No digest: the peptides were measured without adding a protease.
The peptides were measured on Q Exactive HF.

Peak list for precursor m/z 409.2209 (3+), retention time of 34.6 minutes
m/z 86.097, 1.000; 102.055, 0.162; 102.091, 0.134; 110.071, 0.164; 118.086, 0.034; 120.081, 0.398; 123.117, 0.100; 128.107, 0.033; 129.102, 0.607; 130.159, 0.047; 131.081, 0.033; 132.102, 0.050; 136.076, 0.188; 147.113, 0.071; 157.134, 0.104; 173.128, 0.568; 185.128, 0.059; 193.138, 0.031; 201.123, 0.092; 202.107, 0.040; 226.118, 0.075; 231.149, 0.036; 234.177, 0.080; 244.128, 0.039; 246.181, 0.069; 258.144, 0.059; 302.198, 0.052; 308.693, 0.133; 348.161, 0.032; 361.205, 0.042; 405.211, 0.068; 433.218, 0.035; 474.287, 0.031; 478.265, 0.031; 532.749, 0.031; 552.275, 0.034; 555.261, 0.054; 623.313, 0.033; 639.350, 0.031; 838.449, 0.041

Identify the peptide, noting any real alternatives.
KEFFAELDKV (prob. 0.99)

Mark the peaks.
imm. L/I (86.10) | imm. E (102.06) | y1 (118.09) | imm. F (120.08) | y2 (246.18) | b2 (258.14) | y3 (361.21) | b3 (405.21) | b7(2+) (433.22) | y4 (474.29) | b4 (552.28) | b5 (623.31)